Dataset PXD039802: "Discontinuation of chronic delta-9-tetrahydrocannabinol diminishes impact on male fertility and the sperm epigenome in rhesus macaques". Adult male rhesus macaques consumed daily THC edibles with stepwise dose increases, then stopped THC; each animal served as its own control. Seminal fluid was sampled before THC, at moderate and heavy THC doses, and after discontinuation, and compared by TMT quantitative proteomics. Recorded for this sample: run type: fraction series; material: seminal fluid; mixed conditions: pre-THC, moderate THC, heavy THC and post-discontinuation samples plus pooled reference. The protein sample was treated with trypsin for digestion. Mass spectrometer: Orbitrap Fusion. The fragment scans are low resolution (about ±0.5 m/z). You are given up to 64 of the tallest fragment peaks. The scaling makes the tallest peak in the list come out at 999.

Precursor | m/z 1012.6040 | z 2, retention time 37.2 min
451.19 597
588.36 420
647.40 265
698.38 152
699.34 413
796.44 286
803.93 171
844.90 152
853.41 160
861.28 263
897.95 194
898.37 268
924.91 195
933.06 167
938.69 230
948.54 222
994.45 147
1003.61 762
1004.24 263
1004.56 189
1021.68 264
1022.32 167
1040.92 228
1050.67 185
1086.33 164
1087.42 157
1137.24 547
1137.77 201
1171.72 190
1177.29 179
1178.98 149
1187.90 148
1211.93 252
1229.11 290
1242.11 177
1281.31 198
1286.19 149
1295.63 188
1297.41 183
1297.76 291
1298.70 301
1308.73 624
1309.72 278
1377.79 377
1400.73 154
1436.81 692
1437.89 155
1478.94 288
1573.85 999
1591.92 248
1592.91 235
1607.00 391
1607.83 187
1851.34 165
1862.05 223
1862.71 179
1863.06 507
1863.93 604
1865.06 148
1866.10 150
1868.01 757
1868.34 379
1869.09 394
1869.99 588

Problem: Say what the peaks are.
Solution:
451.19 → y1 +K(tmtpro)
588.36 → y2 +H
853.41 → y4 +HQ
1021.68 → y6 +PA
1377.79 → y9 +SLR
1478.94 → y10 +T
1607.00 → y11 +Q
803.93 → y11++
647.40 → b3 +(tmtpro)-LQT
1171.72 → b8
1308.73 → b9 +H
1436.81 → b10 +Q
1573.85 → b11 +H
698.38 → y3-H2O
1309.72 → b9 isotope
1437.89 → b10 isotope
1607.83 → y11 isotope

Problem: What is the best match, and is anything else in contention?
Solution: (tmtpro)-LQTSLRPAHQHK(tmtpro)
Probability: 99%
Close rivals: none

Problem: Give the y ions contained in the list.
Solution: y1, y2, y4, y6, y9, y10 and y11.

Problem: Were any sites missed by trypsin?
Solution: Missed cleavages: none.

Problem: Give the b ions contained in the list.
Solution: b3, b8, b9, b10 and b11.